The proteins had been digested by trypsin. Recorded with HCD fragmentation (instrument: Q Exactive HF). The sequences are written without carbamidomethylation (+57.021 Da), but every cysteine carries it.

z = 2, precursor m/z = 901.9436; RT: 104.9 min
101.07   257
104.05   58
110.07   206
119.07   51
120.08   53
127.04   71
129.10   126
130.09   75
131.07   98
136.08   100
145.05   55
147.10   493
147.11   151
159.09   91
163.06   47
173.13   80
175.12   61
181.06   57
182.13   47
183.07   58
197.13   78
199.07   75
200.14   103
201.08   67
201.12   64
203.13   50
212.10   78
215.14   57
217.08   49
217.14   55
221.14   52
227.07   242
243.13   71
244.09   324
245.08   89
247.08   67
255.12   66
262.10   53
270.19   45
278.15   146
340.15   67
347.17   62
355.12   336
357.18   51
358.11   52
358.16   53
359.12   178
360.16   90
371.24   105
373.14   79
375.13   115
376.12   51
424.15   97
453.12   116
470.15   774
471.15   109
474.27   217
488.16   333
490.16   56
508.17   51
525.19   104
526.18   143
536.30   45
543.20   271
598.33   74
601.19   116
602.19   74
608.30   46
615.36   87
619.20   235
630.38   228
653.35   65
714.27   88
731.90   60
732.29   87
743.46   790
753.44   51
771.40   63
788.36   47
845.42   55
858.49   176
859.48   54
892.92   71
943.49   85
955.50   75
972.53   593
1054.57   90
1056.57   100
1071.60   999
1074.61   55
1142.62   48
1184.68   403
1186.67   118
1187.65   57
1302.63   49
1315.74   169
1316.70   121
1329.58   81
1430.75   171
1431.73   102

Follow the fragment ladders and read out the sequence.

The precursor at m/z 901.9436 with charge 2+ has a neutral mass of 1801.873 Da.

Series: y; read from: C-terminus; start: water plus a proton (19.018):
y1 147.11: +128.09 = K
y2 278.15: +131.04 = M
y4 474.27: +196.12 = a gap that may be P + V (this step gives no order)
y5 630.38: +156.11 = R
y6 743.46: +113.08 = L/I
y7 858.49: +115.03 = D
y8 972.53: +114.04 = N
y9 1071.60: +99.07 = V
y10 1184.68: +113.08 = L/I
y12 1430.75: +246.07 = a gap that may be D + M (this step gives no order)
From the last y ion up to MH+: 372.13 = a gap that this step does not resolve

b series, reading in from the N-terminus, initial value a proton (1.007):
b2 245.08: +244.07 = a gap that may be D + E, or M(+15.99) + P (this step gives no order)
b3 373.14: +128.06 = Q
b4 488.16: +115.02 = D
b5 619.20: +131.04 = M
b6 732.29: +113.09 = L/I

Combined: (244.07 Da)QDMLVNDLR(196.12 Da)MK. These steps give only the mass of each gap. I and L are not distinguished.

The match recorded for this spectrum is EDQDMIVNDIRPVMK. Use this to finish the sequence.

Gap 244.07 -> ED (244.070)
Gap 196.12 -> PV (196.121)
Calculated mass 1801.870 Da; observed 1801.873 Da.

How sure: 99%
Marked peaks: 1071.60: y9+; 743.46: y6+; 470.15: b4-H2O+; 972.53: y8+; 1184.68: y10+; 355.12: b3-H2O+; 488.16: b4+; 244.09: internal DQ; 101.07: imm(Q); 227.07: b2-H2O+; 619.20: b5+; 630.38: y5+; 474.27: y4+; 359.12: internal DQD; 858.49: y7+; 1430.75: y12+; 147.11: y1+; 278.15: y2+; 129.10: y1-H2O+; 601.19: b5-H2O+; 375.13: internal QDM; 1054.57: y9-NH3+; 360.16: internal DMI; 245.08: b2+; 714.27: b6-H2O+; 732.29: b6+; 373.14: b3+; 197.13: internal PV; 130.09: y1-NH3+; 955.50: y8-NH3+; 892.92: parent-H2O++; 247.08: internal DM; 771.40: y13-NH3++; 104.05: imm(M); 490.16: internal DQDM; 217.08: a2+; 270.19: internal IR; 536.30: y9++